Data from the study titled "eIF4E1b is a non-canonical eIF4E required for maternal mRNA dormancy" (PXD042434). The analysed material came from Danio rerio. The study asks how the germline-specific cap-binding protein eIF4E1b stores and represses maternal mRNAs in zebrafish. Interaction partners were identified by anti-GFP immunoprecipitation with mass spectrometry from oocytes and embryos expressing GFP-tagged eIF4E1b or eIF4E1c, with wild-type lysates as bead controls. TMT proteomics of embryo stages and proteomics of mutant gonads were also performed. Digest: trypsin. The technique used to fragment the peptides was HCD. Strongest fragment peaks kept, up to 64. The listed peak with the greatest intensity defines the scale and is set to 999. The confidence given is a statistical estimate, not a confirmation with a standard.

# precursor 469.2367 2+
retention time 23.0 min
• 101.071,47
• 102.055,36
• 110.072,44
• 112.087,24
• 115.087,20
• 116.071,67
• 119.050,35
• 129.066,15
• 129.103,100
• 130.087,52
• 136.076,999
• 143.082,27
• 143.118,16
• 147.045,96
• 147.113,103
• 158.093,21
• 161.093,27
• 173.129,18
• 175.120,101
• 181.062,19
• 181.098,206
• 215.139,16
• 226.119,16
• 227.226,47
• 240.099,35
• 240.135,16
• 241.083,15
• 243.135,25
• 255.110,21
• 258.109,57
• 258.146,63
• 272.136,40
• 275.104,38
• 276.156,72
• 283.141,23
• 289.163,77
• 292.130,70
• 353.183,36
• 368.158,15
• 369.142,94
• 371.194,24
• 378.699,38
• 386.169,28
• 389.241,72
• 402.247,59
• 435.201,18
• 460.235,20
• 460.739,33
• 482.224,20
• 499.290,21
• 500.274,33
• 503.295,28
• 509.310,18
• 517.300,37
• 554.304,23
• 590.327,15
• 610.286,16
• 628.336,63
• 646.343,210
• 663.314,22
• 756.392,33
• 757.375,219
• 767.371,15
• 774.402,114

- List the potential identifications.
  YQEQLEK - 99%

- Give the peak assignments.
  147.113: y1
276.156: y2
389.241: y3
517.300: y4
646.343: y5
774.402: y6
292.130: b2
129.103: y1-H2O
130.087: y1-NH3
258.146: y2-H2O
499.290: y4-H2O
500.274: y4-NH3
628.336: y5-H2O
756.392: y6-H2O
757.375: y6-NH3
378.699: y6-H2O^2
275.104: b2-NH3
460.235: p-H2O^2
215.139: int LE-CO
240.099: int QE-H2O
243.135: int LE
258.109: int QE
353.183: int EQL-H2O
368.158: int QEQ-H2O
371.194: int EQL
386.169: int QEQ
101.071: Q immonium
102.055: E immonium
136.076: Y immonium